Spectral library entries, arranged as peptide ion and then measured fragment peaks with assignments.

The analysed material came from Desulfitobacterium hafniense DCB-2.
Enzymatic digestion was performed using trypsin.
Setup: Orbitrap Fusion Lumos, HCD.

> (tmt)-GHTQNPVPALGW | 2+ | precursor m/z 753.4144
100.546(174)
100.549(191)
101.072(198) "imm. Q"
110.072(596) "imm. H"
116.072(311)
125.712(180)
132.082(296)
132.256(178)
141.103(3027) "internal PA-CO"
141.332(211)
142.259(194)
142.948(181)
148.541(201)
152.264(208)
153.951(204)
159.093(739) "imm. W"
164.167(206)
169.094(371)
169.099(6479) "internal PA"
169.135(1969)
178.252(3950)
186.380(228)
188.072(2053)
188.497(206)
197.518(234)
205.099(2012) "y_1"
208.485(204)
216.115(485)
221.303(223)
225.099(261)
230.172(721) "tag ion"
239.041(212)
244.110(233) "y_2-H2O"
256.397(240)
262.121(3220) "y_2"
262.663(396)
269.802(228)
271.668(435)
279.033(235)
282.184(1963) "internal PAL"
287.194(1043) "b_1"
305.172(633)
311.175(296) "internal NPV"
313.187(426)
318.180(824)
327.185(1501)
339.206(1109) "internal PALG"
351.468(240)
353.188(315)
353.681(266)
361.696(1096)
366.688(441)
370.209(1826)
374.021(258)
375.203(2224) "y_3"
375.694(814)
383.705(333)
384.207(10000)
396.259(1273) "a_2"
410.225(387)
410.721(845)
415.217(332)
418.735(289)
423.728(908) "b_6-H2O++"
424.220(856) "b_6-NH3++"
424.254(2581) "b_2"
432.734(6064) "b_6++"
459.757(736)
467.815(246)
468.271(1350)
473.756(443) "b_7-NH3++"
477.923(275)
481.276(1036)
482.268(972) "b_7++"
497.308(833) "a_3"
507.293(360) "b_3-H2O"
508.802(271)
525.302(2520) "b_3"
527.997(310)
540.421(254)
542.331(670)
543.298(1433) "y_5"
553.218(289)
572.566(292)
609.337(462)
625.368(875) "a_4"
653.362(3008) "b_4"
670.390(349)
722.387(299)
723.376(258)
739.411(1643) "a_5"
749.396(357) "b_5-H2O"
750.378(302) "b_5-NH3"
767.406(9375) "b_5"
836.469(393) "a_6"
864.459(4399) "b_6"
918.505(503)
935.532(3728) "a_7"
963.527(3408) "b_7"
1008.776(252)
Reliability: 0.99

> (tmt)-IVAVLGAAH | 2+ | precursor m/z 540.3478
100.113(280)
105.037(131)
106.139(171)
106.532(157)
110.072(3066) "imm. H"
111.082(120)
112.379(126)
112.602(178)
113.525(121)
114.129(160)
115.382(139)
116.072(403)
119.481(180)
119.564(146)
119.616(159)
120.082(241)
121.417(154)
124.509(141)
125.807(158)
133.024(149)
133.816(161)
136.162(154)
136.466(194)
136.960(154)
137.080(198)
137.708(164)
141.103(159)
143.119(164) "internal VA-CO"
145.360(182)
146.082(278)
156.078(10000) "y_1"
163.156(163)
171.114(311) "internal VA"
173.130(567)
175.121(314)
178.253(3887)
189.055(190)
189.125(283)
209.130(229)
214.940(214)
226.158(216)
227.116(882) "y_2"
230.173(1290) "tag ion"
242.152(289) "internal LGA"
251.153(284)
254.153(3523)
269.164(1394)
272.163(380)
275.145(289)
315.263(561) "a_1"
343.258(615) "b_1"
355.151(276)
376.280(460)
382.249(260)
391.775(225)
393.157(214)
401.906(222)
402.208(209)
442.327(905) "b_2"
450.305(313)
451.581(224)
485.370(248) "a_3"
490.328(259)
513.366(1967) "b_3"
570.361(251)
571.683(349)
581.034(244)
612.436(1993) "b_4"
659.846(229)
725.520(764) "b_5"
770.302(246)
782.543(1619) "b_6"
853.581(503) "b_7"
924.616(293) "b_8"
1039.628(263)
Reliability: 0.99